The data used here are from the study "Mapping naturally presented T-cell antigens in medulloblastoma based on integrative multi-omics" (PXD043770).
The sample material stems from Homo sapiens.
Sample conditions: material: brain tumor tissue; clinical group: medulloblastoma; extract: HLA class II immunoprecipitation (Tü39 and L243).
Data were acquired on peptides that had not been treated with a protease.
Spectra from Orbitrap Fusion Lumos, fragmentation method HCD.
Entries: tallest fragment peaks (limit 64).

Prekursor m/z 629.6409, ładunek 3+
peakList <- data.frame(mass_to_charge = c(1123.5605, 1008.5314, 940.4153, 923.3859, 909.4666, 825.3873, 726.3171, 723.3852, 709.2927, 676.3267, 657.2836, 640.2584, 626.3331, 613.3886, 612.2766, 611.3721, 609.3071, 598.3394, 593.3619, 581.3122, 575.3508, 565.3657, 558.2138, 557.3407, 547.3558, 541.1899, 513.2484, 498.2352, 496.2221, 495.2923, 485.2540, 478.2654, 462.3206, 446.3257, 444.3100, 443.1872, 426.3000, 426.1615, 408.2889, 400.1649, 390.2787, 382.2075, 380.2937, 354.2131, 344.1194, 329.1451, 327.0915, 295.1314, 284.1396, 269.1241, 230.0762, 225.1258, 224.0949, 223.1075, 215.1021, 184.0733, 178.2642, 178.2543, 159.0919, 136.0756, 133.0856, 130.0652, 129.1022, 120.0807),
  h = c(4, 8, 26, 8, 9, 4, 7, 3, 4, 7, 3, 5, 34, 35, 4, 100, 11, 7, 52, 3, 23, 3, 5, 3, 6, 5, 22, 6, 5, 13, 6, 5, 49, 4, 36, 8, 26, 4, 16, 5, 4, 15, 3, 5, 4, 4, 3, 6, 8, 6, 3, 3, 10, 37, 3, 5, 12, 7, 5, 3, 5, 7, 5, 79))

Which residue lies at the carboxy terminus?
G = glycine.

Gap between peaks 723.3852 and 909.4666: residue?
The interval measures 186.0814 and matches tryptophan (W), residue mass 186.0793.

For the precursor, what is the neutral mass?
(m/z − 1.00728) × 3 = 1885.901 Da.

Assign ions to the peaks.
223.11 is y2, 400.16 is b4, 513.25 is b5, 626.33 is b6, 723.39 is b7, 909.47 is b8, 1008.53 is b9, 1123.56 is b10, 496.22 is b5-NH3, 609.31 is b6-NH3, 485.25 is a5, 598.34 is a6, 269.12 is int(PGN), 329.15 is int(VDN), 344.12 is int(DNN), 382.21 is int(PGNI), 443.19 is int(VDNN), 495.29 is int(PGNII), 498.24 is int(PWVD), 612.28 is int(PWVDN), 726.32 is int(PWVDNN), 120.08 is Imm-F, 159.09 is Imm-W

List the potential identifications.
MPGNIIPWVDNNVDVFG
Match probability: 0.99
Close rivals: none found

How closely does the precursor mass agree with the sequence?
The m/z calculates to 629.6417, so the error is -1.3 ppm.